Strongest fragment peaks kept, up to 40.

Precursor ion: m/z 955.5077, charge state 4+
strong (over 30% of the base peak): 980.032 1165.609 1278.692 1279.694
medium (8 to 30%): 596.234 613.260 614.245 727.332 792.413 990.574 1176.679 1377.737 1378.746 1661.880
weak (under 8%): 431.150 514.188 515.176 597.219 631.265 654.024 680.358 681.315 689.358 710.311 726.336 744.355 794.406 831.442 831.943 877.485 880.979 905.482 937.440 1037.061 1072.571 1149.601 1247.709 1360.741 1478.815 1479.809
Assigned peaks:
877.485  y7
990.574  y8
1176.679  y10
1247.709  y11
1661.880  y15
831.442  y15^2
880.979  y16^2
980.032  y18^2
1037.061  y19^2
1072.571  y20^2
1149.601  b10
689.358  b12^2
680.358  b6-NH3
831.943  y15^2 M+1
Leading candidate: EVVQQISLHDIDLANANPTVGEDLASVLNSYLRPK
Posterior probability: 90%
Modified residues: none; Chemical formula: C167H272N46O56; Precursor error: +4.4 ppm; Backbone bonds with an ion: 11 of 34; Order not shown by the fragments: E1-D10, I11-D12, L13-N15, P18-T19, G21-L24, S26-V27, N29-K35

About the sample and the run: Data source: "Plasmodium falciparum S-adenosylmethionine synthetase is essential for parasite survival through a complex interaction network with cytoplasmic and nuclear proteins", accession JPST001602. Conditions of this sample: organism: Plasmodium falciparum; strain: NF54; extract: streptavidin pull-down of biotinylated proteins; method: nanoLC-MS/MS Orbitrap Exploris 480 DDA positive mode. Cleaved with trypsin. The method of fragmentation was HCD.